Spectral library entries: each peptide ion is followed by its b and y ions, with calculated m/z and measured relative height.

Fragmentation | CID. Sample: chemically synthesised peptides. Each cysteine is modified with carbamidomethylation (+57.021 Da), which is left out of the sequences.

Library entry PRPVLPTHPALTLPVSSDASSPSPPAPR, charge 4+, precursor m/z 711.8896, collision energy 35
269.1608(11.24) "y(5)++"
272.1717(7.87) "y(2)"
343.2088(2.25) "y(3)"
361.2032(19.10) "y(7)++"
404.7192(4.50) "y(8)++"
427.5873(2.25) "b(12)+++"
440.2616(6.74) "y(4)"
448.2352(2.25) "y(9)++"
450.2823(4.50) "b(4)"
465.2820(1.12) "b(13)+++"
483.7538(4.50) "y(10)++"
498.2929(6.74) "b(9)++"
530.6557(4.50) "b(15)+++"
533.8115(2.25) "b(10)++"
537.3143(16.86) "y(5)"
541.2673(2.25) "y(11)++"
559.6664(12.36) "b(16)+++"
563.3664(4.50) "b(5)"
584.7833(3.37) "y(12)++"
588.6771(3.37) "b(17)+++"
590.3535(4.50) "b(11)++"
624.3464(8.99) "y(6)"
627.0194(65.19) "b(18)+++"
628.2993(6.74) "y(13)++"
640.8773(8.99) "b(12)++"
650.6984(75.29) "b(19)+++"
660.4191(4.50) "b(6)"
679.7091(47.19) "b(20)+++"
695.3639(15.73) "y(21)+++"
697.4194(68.55) "b(13)++"
721.3992(100.00) "y(7)"
726.3599(2.25) "y(15)++"
729.0464(4.50) "y(22)+++"
741.0707(3.37) "b(22)+++"
745.9457(4.50) "b(14)++"
761.4669(4.50) "b(7)"
770.0814(11.24) "b(23)+++"
782.9019(6.74) "y(16)++"
795.4799(49.44) "b(15)++"
799.0920(4.50) "y(24)+++"
802.4323(4.50) "b(24)+++"
808.4312(20.23) "y(8)"
832.1149(2.25) "y(25)+++"
833.4258(5.62) "y(17)++"
834.7832(7.87) "b(25)+++"
838.9960(13.49) "b(16)++"
858.4623(42.70) "b(26)+++"
864.4658(4.50) "y(26)+++"
882.5120(10.11) "b(17)++"
889.9678(2.25) "y(18)++"
890.8132(2.25) "b(27)+++"
895.4632(22.47) "y(9)"
898.5258(4.50) "b(8)"
916.4995(6.74) "y(27)+++"
925.4863(2.25) "y(19)++"
940.0255(17.98) "b(18)++"
966.5003(7.87) "y(10)"
974.0128(2.25) "y(20)++"
975.5440(13.49) "b(19)++"
995.5785(2.25) "b(9)"
1019.0600(4.50) "b(20)++"
1062.5760(24.72) "b(21)++"
1066.6156(1.12) "b(10)"
1154.6184(10.11) "b(23)++"

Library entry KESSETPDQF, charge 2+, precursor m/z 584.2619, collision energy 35
166.0863(2.00) "y(1)"
258.1448(2.00) "b(2)"
294.1448(8.00) "y(2)"
345.1768(2.00) "b(3)"
409.1718(2.00) "y(3)"
432.2089(3.00) "b(4)"
437.6931(4.00) "b(8)++"
501.7224(43.99) "b(9)++"
506.2245(79.00) "y(4)"
561.2515(46.00) "b(5)"
607.2722(29.00) "y(5)"
662.2991(100.00) "b(6)"
736.3148(2.00) "y(6)"
759.3519(3.00) "b(7)"
823.3469(2.00) "y(7)"
874.3788(20.00) "b(8)"
910.3788(2.00) "y(8)"
1002.4374(24.00) "b(9)"

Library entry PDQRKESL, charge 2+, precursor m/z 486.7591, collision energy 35
213.0870(11.00) "b(2)"
219.1339(5.00) "y(2)"
313.1745(3.00) "b(5)++"
341.1456(1.00) "b(3)"
377.6957(17.00) "b(6)++"
380.7192(100.00) "y(6)++"
421.2118(26.00) "b(7)++"
438.2327(12.00) "y(7)++"
476.2715(3.00) "y(4)"
497.2467(2.00) "b(4)"
625.3416(7.00) "b(5)"
632.3726(2.00) "y(5)"
754.3842(7.00) "b(6)"
760.4312(14.00) "y(6)"
875.4581(4.00) "y(7)"

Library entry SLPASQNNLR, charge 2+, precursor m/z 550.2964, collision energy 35
201.1234(1.00) "b(2)"
450.2383(100.00) "y(8)++"
731.3795(2.00) "y(6)"
899.4694(5.00) "y(8)"

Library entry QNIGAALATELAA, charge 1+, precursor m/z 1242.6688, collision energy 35
668.3726(6.00) "b(7)"
688.3876(2.00) "y(7)"
739.4097(5.00) "b(8)"
759.4247(1.00) "y(8)"
840.4574(5.00) "b(9)"
887.4833(1.00) "y(10)"
969.5000(28.00) "b(10)"
1000.5673(3.00) "y(11)"
1082.5841(66.99) "b(11)"
1153.6212(100.00) "b(12)"

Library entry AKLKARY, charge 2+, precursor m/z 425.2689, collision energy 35
182.0812(3.00) "y(1)"
200.1394(26.00) "b(2)"
256.6814(1.00) "b(5)++"
313.2234(15.00) "b(3)"
325.7029(8.00) "y(5)++"
334.7319(16.00) "b(6)++"
338.1823(3.00) "y(2)"
389.7503(25.00) "y(6)++"
409.2194(30.00) "y(3)"
441.3184(3.00) "b(4)"
512.3555(1.00) "b(5)"
537.3143(52.98) "y(4)"
650.3984(100.00) "y(5)"

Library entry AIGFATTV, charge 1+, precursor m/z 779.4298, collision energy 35
242.1499(1.85) "b(3)"
320.1816(5.55) "y(3)"
389.2183(14.82) "b(4)"
391.2187(7.41) "y(4)"
460.2554(70.36) "b(5)"
538.2871(12.96) "y(5)"
561.3031(70.36) "b(6)"
595.3086(38.89) "y(6)"
662.3508(100.00) "b(7)"
708.3926(1.85) "y(7)"

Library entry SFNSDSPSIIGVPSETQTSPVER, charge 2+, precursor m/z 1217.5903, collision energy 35
500.2827(3.00) "y(4)"
587.3148(3.00) "y(5)"
688.3624(2.00) "y(6)"
816.4210(2.00) "y(7)"
898.9731(5.00) "y(17)++"
917.4687(10.00) "y(8)"
935.4105(4.00) "b(9)"
942.4891(2.00) "y(18)++"
1046.5112(2.00) "y(9)"
1048.4945(8.00) "b(10)"
1100.5400(1.00) "y(21)++"
1105.5160(2.00) "b(11)"
1133.5433(1.00) "y(10)"
1204.5845(21.00) "b(12)"
1230.5961(100.00) "y(11)"
1329.6644(4.00) "y(12)"
1386.6859(36.01) "y(13)"
1499.7700(18.01) "y(14)"
1517.7118(1.00) "b(15)"
1612.8541(2.00) "y(15)"
1796.9388(5.00) "y(17)"
1847.8657(1.00) "b(18)"
1883.9709(1.00) "y(18)"
1934.8978(2.00) "b(19)"

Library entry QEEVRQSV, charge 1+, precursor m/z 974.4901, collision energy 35
333.1768(2.00) "y(3)"
387.1510(3.00) "b(3)"
486.2195(2.00) "b(4)"
489.2780(11.00) "y(4)"
588.3464(100.00) "y(5)"
642.3206(17.00) "b(5)"
717.3890(62.01) "y(6)"
770.3792(6.00) "b(6)"
846.4316(4.00) "y(7)"
857.4112(30.00) "b(7)"

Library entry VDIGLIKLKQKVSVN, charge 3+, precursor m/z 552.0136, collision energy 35
215.1026(12.50) "b(2)"
328.1867(3.41) "b(3)"
337.6952(1.14) "y(6)++"
385.2082(3.41) "b(4)"
401.7427(2.27) "y(7)++"
418.2296(1.14) "y(4)"
458.2847(4.55) "y(8)++"
490.8288(2.27) "b(9)++"
498.2922(6.82) "b(5)"
522.3322(12.50) "y(9)++"
578.8743(30.69) "y(10)++"
611.3763(2.27) "b(6)"
618.9055(2.27) "b(11)++"
635.4163(13.64) "y(11)++"
663.9270(100.00) "y(12)++"
668.4398(3.41) "b(12)++"
674.3832(7.96) "y(6)"
711.9557(29.55) "b(13)++"
720.4691(88.62) "y(13)++"
761.4900(34.10) "b(14)++"
777.9825(80.69) "y(14)++"
802.4781(2.27) "y(7)"
852.5553(2.27) "b(8)"
915.5622(2.27) "y(8)"
980.6503(1.14) "b(9)"

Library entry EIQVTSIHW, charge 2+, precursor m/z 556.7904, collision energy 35
205.0972(6.49) "y(1)"
243.1339(6.49) "b(2)"
342.1561(15.59) "y(2)"
371.1925(9.09) "b(3)"
435.7271(50.63) "y(7)++"
454.7455(2.60) "b(8)++"
455.2401(15.59) "y(3)"
470.2609(6.49) "b(4)"
492.2691(2.60) "y(8)++"
542.2722(98.68) "y(4)"
571.3086(3.90) "b(5)"
643.3198(100.00) "y(5)"
658.3406(1.30) "b(6)"
742.3882(35.06) "y(6)"
870.4468(38.96) "y(7)"
908.4836(6.49) "b(8)"

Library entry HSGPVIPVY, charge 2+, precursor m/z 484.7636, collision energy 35
182.0812(8.00) "y(1)"
344.6925(11.00) "b(7)++"
378.2024(79.98) "y(3)"
379.1725(14.00) "b(4)"
394.2267(14.00) "b(8)++"
478.2408(2.00) "b(5)"
491.2864(2.00) "y(4)"
591.3250(100.00) "b(6)"
787.4461(23.00) "b(8)"

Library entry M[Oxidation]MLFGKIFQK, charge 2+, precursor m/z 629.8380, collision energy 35
275.1714(10.71) "y(2)"
279.0832(42.85) "b(2)"
360.7238(3.57) "y(6)++"
392.1672(39.28) "b(3)"
422.2398(35.72) "y(3)"
434.2580(14.28) "y(7)++"
490.8000(39.28) "y(8)++"
492.7559(10.71) "b(8)++"
535.3239(50.00) "y(4)"
539.2357(32.15) "b(4)"
556.3203(25.00) "y(9)++"
596.2571(21.42) "b(5)"
663.4188(17.86) "y(5)"
720.4403(67.87) "y(6)"
724.3521(10.71) "b(6)"
837.4362(25.00) "b(7)"
867.5087(92.87) "y(7)"
980.5928(100.00) "y(8)"
984.5045(28.56) "b(8)"
1111.6333(14.28) "y(9)"
1112.5631(28.56) "b(9)"

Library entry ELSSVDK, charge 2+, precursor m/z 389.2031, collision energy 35
147.1128(35.72) "y(1)"
224.6237(4.76) "y(4)++"
243.1339(26.20) "b(2)"
262.1397(85.69) "y(2)"
268.1397(14.28) "y(5)++"
324.6818(14.28) "y(6)++"
330.1660(4.76) "b(3)"
361.2082(100.00) "y(3)"
417.1980(4.76) "b(4)"
448.2402(57.13) "y(4)"
516.2664(9.52) "b(5)"
535.2722(71.44) "y(5)"
631.2933(11.90) "b(6)"
648.3563(7.14) "y(6)"